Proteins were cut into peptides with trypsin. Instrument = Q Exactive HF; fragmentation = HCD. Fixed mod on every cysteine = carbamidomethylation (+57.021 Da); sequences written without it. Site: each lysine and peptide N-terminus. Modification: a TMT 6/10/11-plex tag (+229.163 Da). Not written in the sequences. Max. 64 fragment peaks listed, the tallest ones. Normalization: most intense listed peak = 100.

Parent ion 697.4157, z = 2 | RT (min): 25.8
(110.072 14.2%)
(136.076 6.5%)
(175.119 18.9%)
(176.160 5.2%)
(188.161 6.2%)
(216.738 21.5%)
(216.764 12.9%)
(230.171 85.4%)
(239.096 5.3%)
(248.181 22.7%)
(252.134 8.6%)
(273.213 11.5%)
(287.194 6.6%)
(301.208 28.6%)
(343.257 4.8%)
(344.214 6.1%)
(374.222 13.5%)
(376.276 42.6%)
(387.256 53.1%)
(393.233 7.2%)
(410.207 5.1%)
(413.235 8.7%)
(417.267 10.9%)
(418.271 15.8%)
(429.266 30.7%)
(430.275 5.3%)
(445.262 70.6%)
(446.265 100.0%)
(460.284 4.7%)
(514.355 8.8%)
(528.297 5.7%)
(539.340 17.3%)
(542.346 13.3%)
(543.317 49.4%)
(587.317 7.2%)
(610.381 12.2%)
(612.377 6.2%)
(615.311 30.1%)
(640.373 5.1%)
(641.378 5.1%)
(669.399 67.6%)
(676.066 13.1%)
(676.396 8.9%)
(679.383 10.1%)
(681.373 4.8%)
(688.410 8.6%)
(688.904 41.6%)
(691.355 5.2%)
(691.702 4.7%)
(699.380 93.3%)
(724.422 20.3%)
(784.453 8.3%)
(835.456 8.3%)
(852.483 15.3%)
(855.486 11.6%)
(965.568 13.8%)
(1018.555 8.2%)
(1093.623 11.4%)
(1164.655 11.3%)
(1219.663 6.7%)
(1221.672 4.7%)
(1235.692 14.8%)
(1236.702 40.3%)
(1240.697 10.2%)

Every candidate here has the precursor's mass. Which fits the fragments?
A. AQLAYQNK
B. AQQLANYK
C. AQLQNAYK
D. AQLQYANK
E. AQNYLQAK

Answer: C

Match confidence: confident, 99%
Fragment annotation: immonium Y 136.076 | cleaved tag 230.171 | a1 273.213 | b1 301.208 | y1 376.276 | b2 429.266 | a3 514.355 | y2 539.340 | b3 542.346 | y3 610.381 | precursor-H2O++ 688.410 | precursor-NH3++ 688.904 | y4 724.422 | b5 784.453 | y5-NH3 835.456 | y5 852.483 | b6 855.486 | y6 965.568 | b7 1018.555 | y7 1093.623